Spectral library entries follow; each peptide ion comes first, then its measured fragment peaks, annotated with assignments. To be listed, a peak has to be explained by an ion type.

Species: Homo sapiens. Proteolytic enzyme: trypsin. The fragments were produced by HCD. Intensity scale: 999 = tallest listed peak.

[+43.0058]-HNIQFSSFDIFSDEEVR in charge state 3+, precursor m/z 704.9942
1232.568 <56> (b10)
1119.485 <340> (b9)
1109.507 <190> (y9)
1102.454 <112> (b9-NH3)
994.481 <175> (y8)
881.399 <999> (y7)
864.380 <43> (y7-NH3)
863.387 <77> (y7-H2O)
857.390 <60> (b7)
839.383 <114> (b7-H2O)
770.354 <74> (b6)
753.334 <45> (b6-NH3)
752.344 <86> (b6-H2O)
734.331 <825> (y6)
683.327 <198> (b5)
666.300 <68> (b5-NH3)
647.300 <287> (y5)
536.258 <302> (b4)
532.274 <215> (y4)
519.231 <107> (b4-NH3)
437.168 <71> (SSFD internal)
408.199 <190> (b3)
403.232 <55> (y3)
391.172 <55> (b3-NH3)
350.134 <115> (SFD internal)
295.115 <116> (b2)
274.187 <164> (y2)
263.103 <93> (FD internal)
235.107 <80> (FS internal)
229.118 <56> (DI internal)
207.113 <83> (FS-CO internal)
201.123 <112> (DI-CO internal)
181.072 <45> (b1)
Chance of being right: 99%

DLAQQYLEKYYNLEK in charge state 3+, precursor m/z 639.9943
1363.699 <20> (y10 isotope)
1362.695 <16> (y10)
1199.641 <24> (y9)
1086.558 <27> (y8)
957.503 <22> (y7)
845.431 <999> (y13++)
836.923 <38> (y13-NH3++)
829.410 <68> (y6)
809.912 <244> (y12++)
801.402 <160> (y12-NH3++)
800.905 <73> (y12-H2O++)
745.883 <159> (y11++)
737.371 <85> (y11-NH3++)
736.875 <37> (y11-H2O++)
681.851 <68> (y10++)
666.355 <29> (y5)
634.318 <19> (prec-NH3+++)
601.650 <21> (y14+++)
600.323 <17> (y9++)
563.957 <56> (y13+++)
503.284 <24> (y4)
491.229 <15> (AQQY internal)
428.218 <18> (b4)
328.163 <22> (AQQ internal)
300.157 <61> (b3)
282.146 <20> (b3-H2O)
276.156 <31> (y2)
229.119 <360> (b2)
228.135 <21> (NL internal)
201.124 <874> (a2)
200.140 <50> (NL-CO internal)
200.104 <55> (AQ internal)
147.113 <32> (y1)
136.076 <31> (Imm-Y)
129.103 <42> (y1-H2O)
Chance of being right: 99%

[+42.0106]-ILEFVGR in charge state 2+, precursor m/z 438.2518
720.402 <453> (y6)
607.319 <703> (y5)
589.309 <118> (y5-H2O)
478.276 <999> (y4)
461.251 <15> (y4-NH3)
429.247 <12> (prec-H2O++)
398.229 <44> (b3)
390.202 <31> (LEF internal)
331.209 <153> (y3)
314.181 <34> (y3-NH3)
277.118 <23> (EF internal)
269.185 <116> (b2)
247.143 <11> (FV internal)
243.133 <253> (LE internal)
232.140 <139> (y2)
219.148 <27> (FV-CO internal)
215.138 <220> (LE-CO internal)
215.113 <49> (y2-NH3)
175.119 <88> (y1)
158.092 <36> (y1-NH3)
156.102 <47> (b1)
128.107 <230> (a1)
120.081 <25> (Imm-F)
Chance of being right: 99%

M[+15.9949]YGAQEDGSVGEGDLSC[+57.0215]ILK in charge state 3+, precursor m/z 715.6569
1091.540 <999> (y10)
955.357 <131> (b9)
937.337 <505> (b9-H2O)
905.483 <863> (y8)
733.434 <331> (y6)
620.343 <658> (y5)
567.220 <181> (b5)
533.316 <147> (y4)
439.162 <157> (b4)
359.119 <90> (GEGD internal)
311.107 <136> (b2)
301.151 <80> (GSVG internal)
283.111 <150> (a2)
260.197 <187> (y2)
244.094 <112> (GEG internal)
147.113 <506> (y1)
136.076 <160> (Imm-Y)
133.043 <119> (Imm-C(cam))
130.087 <167> (y1-NH3)
129.103 <208> (y1-H2O)
Chance of being right: 99%

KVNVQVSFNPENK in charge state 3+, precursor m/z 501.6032
835.392 <109> (y7)
748.361 <99> (y6)
668.409 <80> (b6)
601.290 <132> (y5)
569.340 <177> (b5)
552.314 <144> (b5-NH3)
487.250 <589> (y4)
470.227 <73> (y4-NH3)
469.240 <61> (y4-H2O)
441.286 <159> (b4)
413.286 <71> (a4)
372.188 <81> (y3-H2O)
342.215 <89> (b3)
342.177 <63> (NVQ internal)
341.145 <140> (NPE internal)
261.155 <294> (y2)
244.128 <127> (y4++)
212.138 <66> (b4-H2O++)
147.113 <255> (y1)
130.086 <192> (y1-NH3)
129.102 <999> (y1-H2O)
120.081 <863> (Imm-F)
102.055 <161> (Imm-E)
101.071 <144> (Imm-Q)
Chance of being right: 99%